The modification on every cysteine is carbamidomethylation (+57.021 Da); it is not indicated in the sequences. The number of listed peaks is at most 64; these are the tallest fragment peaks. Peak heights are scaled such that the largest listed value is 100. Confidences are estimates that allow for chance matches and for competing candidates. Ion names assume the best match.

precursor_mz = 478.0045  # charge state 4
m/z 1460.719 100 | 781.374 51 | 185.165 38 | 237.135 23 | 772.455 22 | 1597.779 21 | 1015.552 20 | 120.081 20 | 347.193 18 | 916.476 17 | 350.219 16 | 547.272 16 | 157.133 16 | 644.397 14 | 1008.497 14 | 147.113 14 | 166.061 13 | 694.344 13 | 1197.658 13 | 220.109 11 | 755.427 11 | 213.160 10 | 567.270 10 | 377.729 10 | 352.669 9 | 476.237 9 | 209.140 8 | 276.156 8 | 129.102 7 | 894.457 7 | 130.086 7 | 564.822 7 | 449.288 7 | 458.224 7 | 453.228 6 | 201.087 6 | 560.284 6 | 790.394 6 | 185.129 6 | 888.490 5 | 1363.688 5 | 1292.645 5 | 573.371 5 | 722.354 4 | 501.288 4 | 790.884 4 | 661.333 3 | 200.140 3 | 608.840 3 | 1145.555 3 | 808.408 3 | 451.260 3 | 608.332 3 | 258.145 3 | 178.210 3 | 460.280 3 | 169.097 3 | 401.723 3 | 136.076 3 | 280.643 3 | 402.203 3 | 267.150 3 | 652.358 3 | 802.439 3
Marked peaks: y1+ = 147.113 | y2+ = 276.156 | y3+ = 347.193 | y4+ = 476.237 | y5+ = 547.272 | y6+ = 694.344 | y7+ = 781.374 | y8+ = 894.457 | y9+ = 1008.497 | y10+ = 1145.555 | y11+ = 1292.645 | y12+ = 1363.688 | y13+ = 1460.719 | y14+ = 1597.779 | b2+ = 213.160 | b4+ = 449.288 | b8++ = 451.260 | b9+ = 1015.552 | b10++ = 564.822 | b11++ = 608.332 | y1-H2O+ = 129.102 | y1-NH3+ = 130.086 | y2-H2O+ = 258.145 | y4-H2O+ = 458.224 | y13-NH3++ = 722.354 | y14-H2O++ = 790.394 | y14-NH3++ = 790.884 | b11-H2O+ = 1197.658 | a2+ = 185.165 | internal-PA = 169.097 | internal-AE = 201.087 | internal-VH-CO = 209.140 | internal-VH = 237.135 | internal-IVH = 350.219 | internal-HPAF = 453.228 | internal-PAFHN = 567.270 | F immonium = 120.081
Candidate sequences:
- VIVHPAFHNISFAEAEK 99%
Modifications: none
Molecular formula: C89H133N23O24
Theoretical neutral mass: 1907.9894 Da
Precursor error: -0.3 ppm
Share of listed intensity explained: 73%
Bonds covered: 15 of 16
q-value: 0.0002

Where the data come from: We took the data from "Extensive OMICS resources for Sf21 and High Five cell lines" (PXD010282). The study's record names Spodoptera frugiperda and Trichoplusia ni. Recorded for this sample: strain: High Five; material: cells; extract: tryptic peptides, high pH reversed-phase prefractionated; method: MaxQuant Andromeda peak list, HCD FTMS. Proteins were cut into peptides with trypsin. The peak lists were processed by MaxQuant, which moves fragments of known charge to their 1+ m/z.